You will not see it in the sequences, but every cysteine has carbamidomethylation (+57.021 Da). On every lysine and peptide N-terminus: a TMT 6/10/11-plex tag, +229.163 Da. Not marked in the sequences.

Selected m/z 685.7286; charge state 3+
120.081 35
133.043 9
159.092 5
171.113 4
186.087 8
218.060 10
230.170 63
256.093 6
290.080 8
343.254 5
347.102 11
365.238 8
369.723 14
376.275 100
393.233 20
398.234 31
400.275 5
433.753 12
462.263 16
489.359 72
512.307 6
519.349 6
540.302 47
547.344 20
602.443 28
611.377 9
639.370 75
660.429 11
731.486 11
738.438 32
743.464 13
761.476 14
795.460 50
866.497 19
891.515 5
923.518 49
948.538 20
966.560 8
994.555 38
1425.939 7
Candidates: {"YFVVGAGAIGCELLK": "near certain, 99%"}
Modified residues: only the fixed ones | Elemental formula: C90[13C]8H157N19[15N]2O24S | Calculated mass: 2054.1640 Da | Observed mass: 2054.164 Da | Order not shown by the fragments: none
Peaks accounted for:
  120.081 immonium F
  133.043 immonium C(cam)
  171.113 int(IG)
  186.087 int(GAG)
  218.060 int(GC)
  230.170 cleaved tag
  290.080 int(CE)
  347.102 int(GCE)
  365.238 a1
  376.275 y1
  393.233 b1
  489.359 y2
  512.307 a2
  540.302 b2
  602.443 y3
  611.377 a3
  639.370 b3
  731.486 y4
  738.438 b4
  795.460 b5
  866.497 b6
  891.515 y5
  923.518 b7
  948.538 y6
  966.560 a8
  994.555 b8

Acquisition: Proteins were digested with trypsin. Instrument used: Q Exactive HF. These are deconvoluted peaks, so an ion of higher charge, the precursor included, can appear at its 1+ m/z.